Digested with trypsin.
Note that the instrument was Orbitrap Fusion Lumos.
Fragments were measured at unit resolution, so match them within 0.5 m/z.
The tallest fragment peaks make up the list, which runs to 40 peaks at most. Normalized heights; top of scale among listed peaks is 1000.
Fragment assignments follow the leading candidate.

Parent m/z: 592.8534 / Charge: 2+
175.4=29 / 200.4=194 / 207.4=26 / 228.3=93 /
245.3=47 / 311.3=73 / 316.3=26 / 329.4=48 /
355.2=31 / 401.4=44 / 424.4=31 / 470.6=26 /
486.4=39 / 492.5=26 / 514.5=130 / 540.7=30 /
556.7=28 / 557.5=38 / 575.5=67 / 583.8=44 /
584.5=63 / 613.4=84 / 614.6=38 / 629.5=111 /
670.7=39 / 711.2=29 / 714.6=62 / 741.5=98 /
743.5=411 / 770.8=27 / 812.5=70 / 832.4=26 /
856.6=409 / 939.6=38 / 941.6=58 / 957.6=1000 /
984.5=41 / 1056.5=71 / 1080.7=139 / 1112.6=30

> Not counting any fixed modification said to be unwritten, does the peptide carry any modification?
None to report.

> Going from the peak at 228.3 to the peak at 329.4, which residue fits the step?
The step is 101.1; threonine (T) has residue mass 101.0 and matches it.

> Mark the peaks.
401.4 is y3 +LIR, 514.5 is y4 +I, 629.5 is y5 +D, 743.5 is y6 +N, 856.6 is y7 +I, 957.6 is y8 +T, 228.3 is b2 +NL, 329.4 is b3 +T, 939.6 is y8-H2O, 311.3 is b3-H2O, 424.4 is b4-H2O, 200.4 is a2

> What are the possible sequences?
NLTINDILIR (0.99)

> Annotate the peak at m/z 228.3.
m/z 228.3, ion b2, the first 2 residues (NL), charge 1+.

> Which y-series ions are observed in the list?
y3, y4, y5, y6, y7 and y8.

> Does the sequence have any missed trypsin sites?
No, none.

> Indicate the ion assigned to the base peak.
m/z: 957.6 | Ion: y8 | Description: the last 8 residues (TINDILIR), charge 1+